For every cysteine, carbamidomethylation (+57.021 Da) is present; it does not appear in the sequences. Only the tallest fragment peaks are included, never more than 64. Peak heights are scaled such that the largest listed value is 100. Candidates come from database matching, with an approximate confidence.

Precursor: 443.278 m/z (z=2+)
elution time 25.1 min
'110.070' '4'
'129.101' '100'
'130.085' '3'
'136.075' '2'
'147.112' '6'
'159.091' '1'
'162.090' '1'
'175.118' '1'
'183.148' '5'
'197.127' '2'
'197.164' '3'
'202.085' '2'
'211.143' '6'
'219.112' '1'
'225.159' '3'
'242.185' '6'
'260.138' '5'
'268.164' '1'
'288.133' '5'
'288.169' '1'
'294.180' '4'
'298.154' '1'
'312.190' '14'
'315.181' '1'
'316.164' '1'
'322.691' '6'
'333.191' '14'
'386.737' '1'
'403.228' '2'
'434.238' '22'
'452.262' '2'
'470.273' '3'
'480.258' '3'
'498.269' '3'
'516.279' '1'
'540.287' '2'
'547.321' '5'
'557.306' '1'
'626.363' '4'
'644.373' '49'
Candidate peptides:
1. LKPITWK (0.99)
Modifications: none | Matched intensity: 89% | Measured neutral mass: 884.541 Da | Order not fixed by the main ion series: none
Labelled peaks: 129.101 is y1-H2O | 130.085 is y1-NH3 | 147.112 is y1 | 159.091 is imm. W | 183.148 is internal PI-CO | 211.143 is internal PI | 225.159 is b2-NH3 | 242.185 is b2 | 260.138 is internal TW-CO | 288.133 is internal TW | 294.180 is internal PIT-H2O | 312.190 is internal PIT | 315.181 is y2-H2O | 316.164 is y2-NH3 | 322.691 is y5 2+ | 333.191 is y2 | 386.737 is y6 2+ | 434.238 is y3 | 498.269 is internal PITW | 547.321 is y4 | 626.363 is y5-H2O | 644.373 is y5

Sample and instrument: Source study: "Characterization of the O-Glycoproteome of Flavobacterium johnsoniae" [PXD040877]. Biological source: Flavobacterium johnsoniae UW101. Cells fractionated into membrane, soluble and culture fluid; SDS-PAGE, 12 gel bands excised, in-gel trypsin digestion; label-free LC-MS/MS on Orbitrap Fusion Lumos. Conditions of this sample: strain: UW101; material: soluble fraction; extract: SDS-PAGE gel bands, trypsin digest. The sample was digested using trypsin. Instrument used: Orbitrap Fusion Lumos.